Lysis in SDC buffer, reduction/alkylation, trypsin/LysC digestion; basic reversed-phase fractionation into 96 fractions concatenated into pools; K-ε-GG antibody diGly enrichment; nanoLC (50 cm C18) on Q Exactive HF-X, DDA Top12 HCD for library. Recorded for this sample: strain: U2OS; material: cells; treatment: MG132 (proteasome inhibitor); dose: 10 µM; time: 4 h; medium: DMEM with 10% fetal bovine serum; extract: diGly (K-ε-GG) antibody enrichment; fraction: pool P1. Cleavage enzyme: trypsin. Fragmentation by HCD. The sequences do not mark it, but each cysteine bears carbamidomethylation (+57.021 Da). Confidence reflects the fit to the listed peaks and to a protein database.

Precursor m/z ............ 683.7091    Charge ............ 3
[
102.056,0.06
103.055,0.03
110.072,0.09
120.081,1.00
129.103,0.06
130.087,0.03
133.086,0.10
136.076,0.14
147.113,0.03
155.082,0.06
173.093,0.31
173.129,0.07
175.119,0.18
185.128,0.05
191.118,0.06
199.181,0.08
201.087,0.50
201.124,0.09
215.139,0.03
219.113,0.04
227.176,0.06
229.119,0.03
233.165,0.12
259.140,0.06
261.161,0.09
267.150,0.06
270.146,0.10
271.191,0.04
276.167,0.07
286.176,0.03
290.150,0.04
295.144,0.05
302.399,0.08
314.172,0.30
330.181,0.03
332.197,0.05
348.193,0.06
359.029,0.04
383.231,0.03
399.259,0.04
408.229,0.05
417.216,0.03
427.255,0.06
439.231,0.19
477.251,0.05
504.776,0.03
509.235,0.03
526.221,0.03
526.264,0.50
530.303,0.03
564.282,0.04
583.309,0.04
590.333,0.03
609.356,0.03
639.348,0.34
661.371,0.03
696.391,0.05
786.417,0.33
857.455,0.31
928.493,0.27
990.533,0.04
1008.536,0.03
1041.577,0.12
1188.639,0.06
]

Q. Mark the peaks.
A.
y1 175.119
y2 276.167
y3 439.231
y4 526.264
y5 639.348
y6 786.417
y7 857.455
y8 928.493
y9 1041.577
y10 1188.639
b2 201.087
b3 314.172
b4 427.255
b9 1008.536
y2-NH3 259.140
y4-NH3 509.235
b6-H2O 583.309
b7-H2O 696.391
b9-H2O 990.533
a2 173.093
a3 286.176
a4 399.259
internal-LS-CO 173.129
internal-LA 185.128
internal-AF-CO 191.118
internal-LL-CO 199.181
internal-LS 201.124
internal-AF 219.113
internal-LL 227.176
internal-IF-CO 233.165
internal-IF 261.161
internal-FF-CO 267.150
internal-AAF 290.150
internal-FF 295.144
internal-SIF-H2O 330.181
internal-FLA 332.197
internal-SIF 348.193
internal-IFF 408.229
imm(E) 102.056
imm(F) 120.081
imm(Y) 136.076

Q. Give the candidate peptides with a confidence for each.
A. AELLSSIFFLAAFLSYTR
Conf.: confident

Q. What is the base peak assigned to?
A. m/z 120.081: imm(F), the immonium ion of phenylalanine.

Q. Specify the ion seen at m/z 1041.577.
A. The identity of the m/z 1041.577 peak is y9: the last 9 residues (LAAFLSYTR), charge 1+.

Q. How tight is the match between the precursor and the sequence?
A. The calculated value is m/z 683.7067, and the resulting error is +3.5 ppm.

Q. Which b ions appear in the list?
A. b2, b3, b4 and b9.